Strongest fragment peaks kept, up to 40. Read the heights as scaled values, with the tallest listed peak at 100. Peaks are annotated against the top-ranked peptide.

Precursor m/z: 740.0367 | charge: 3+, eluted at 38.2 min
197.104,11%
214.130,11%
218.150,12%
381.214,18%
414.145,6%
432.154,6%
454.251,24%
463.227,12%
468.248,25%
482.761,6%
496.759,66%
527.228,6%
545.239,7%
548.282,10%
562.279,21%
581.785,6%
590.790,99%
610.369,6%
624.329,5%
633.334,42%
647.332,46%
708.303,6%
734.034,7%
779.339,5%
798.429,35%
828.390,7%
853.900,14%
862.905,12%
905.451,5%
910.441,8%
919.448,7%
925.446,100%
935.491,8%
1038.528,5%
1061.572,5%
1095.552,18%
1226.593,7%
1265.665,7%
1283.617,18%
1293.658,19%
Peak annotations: [(197.104, "b2-NH3"), (214.130, "b2"), (218.150, "y2"), (381.214, "y3"), (432.154, "PSC(cam)S internal"), (463.227, "y8^2+"), (468.248, "b9^2+"), (496.759, "b10^2+"), (545.239, "PSC(cam)SI internal"), (548.282, "y10^2+"), (562.279, "b11^2+"), (581.785, "b12-H2O^2+"), (590.790, "b12^2+"), (610.369, "b6"), (647.332, "b13^2+"), (708.303, "PSC(cam)SIY internal"), (734.034, "precursor-H2O^3+"), (798.429, "b8"), (828.390, "y7"), (853.900, "b17-H2O^2+"), (862.905, "b17^2+"), (910.441, "b18-H2O^2+"), (919.448, "b18^2+"), (925.446, "y8"), (935.491, "b9"), (1038.528, "y9"), (1095.552, "y10"), (1226.593, "y11"), (1265.665, "a13"), (1283.617, "y12"), (1293.658, "b13")]
Peptide: GRPISVMGHGMGIPSC(cam)SIYAK, confident, 99%
Mods: carbamidomethylation on C16
Theoretical neutral mass: 2217.0857 Da
Bonds covered: 12 of 20
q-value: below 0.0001
Precursor neutral mass: 2217.088 Da

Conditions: Species: Photorhabdus laumondii. Digestion protease: trypsin. Measured on Q Exactive.